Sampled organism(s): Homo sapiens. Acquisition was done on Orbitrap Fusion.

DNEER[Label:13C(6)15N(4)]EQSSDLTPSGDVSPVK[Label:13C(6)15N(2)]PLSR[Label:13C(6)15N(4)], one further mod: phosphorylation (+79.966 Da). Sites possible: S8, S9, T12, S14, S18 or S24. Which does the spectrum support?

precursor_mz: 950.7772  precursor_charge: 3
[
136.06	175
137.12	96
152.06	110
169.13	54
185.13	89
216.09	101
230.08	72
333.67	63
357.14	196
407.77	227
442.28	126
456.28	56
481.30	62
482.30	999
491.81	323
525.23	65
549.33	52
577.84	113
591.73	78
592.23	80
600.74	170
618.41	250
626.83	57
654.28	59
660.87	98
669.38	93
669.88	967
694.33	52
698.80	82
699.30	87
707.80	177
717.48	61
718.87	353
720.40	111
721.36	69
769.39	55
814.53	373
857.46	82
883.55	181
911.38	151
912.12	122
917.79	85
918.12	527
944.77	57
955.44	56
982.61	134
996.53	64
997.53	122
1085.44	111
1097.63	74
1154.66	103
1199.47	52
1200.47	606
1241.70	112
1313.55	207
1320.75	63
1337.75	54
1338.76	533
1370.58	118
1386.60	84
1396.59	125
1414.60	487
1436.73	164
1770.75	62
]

y11²⁺ at 626.83 and b16 at 1770.75: consistent with S18, not with S14. When tested against b12²⁺ at 707.80, y13²⁺ at 718.87 and b12 at 1414.60, the placement at S18 holds and the placement at T12 does not. What is seen for y4 at 482.30, y5 at 618.41 and y7 at 814.53 fits S18 and does not fit S24. The site is S18, that is, DNEER[Label:13C(6)15N(4)]EQSSDLTPSGDVS[Phospho]PVK[Label:13C(6)15N(2)]PLSR[Label:13C(6)15N(4)].

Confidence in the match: confident
Peaks accounted for:
| m/z | ion |
|---|---|
| 482.30 | y4 |
| 669.88 | y13-H3PO4²⁺ |
| 1200.47 | b10 |
| 1338.76 | y13-H3PO4 |
| 918.12 | parent-H3PO4³⁺ |
| 1414.60 | b12 |
| 814.53 | y7 |
| 718.87 | y13²⁺ |
| 491.81 | y9-H3PO4²⁺ |
| 618.41 | y5 |
| 407.77 | y7²⁺ |
| 1313.55 | b11 |
| 357.14 | internal-PSGD |
| 883.55 | y8-H3PO4 |
| 707.80 | b12²⁺ |
| 600.74 | b10²⁺ |
| 1436.73 | y13 |
| 911.38 | b7 |
| 982.61 | y9-H3PO4 |
| 442.28 | y8-H3PO4²⁺ |
| 1396.59 | b12-H2O |
| 577.84 | y11-H3PO4²⁺ |
| 1241.70 | y12-H3PO4 |
| 720.40 | y14-H3PO4²⁺ |
| 1085.44 | b9 |
| 1154.66 | y11-H3PO4 |
| 185.13 | y1 |
| 699.30 | b12-NH3²⁺ |
| 1386.60 | a12 |
| 698.80 | b12-H2O²⁺ |
| 592.23 | b10-NH3²⁺ |
| 591.73 | b10-H2O²⁺ |
| 230.08 | b2 |
| 1770.75 | b16 |
| 717.48 | y6 |
| 654.28 | b5 |
| 944.77 | parent-H2O³⁺ |
| 626.83 | y11²⁺ |
| 769.39 | y14²⁺ |
| 549.33 | y10-H3PO4²⁺ |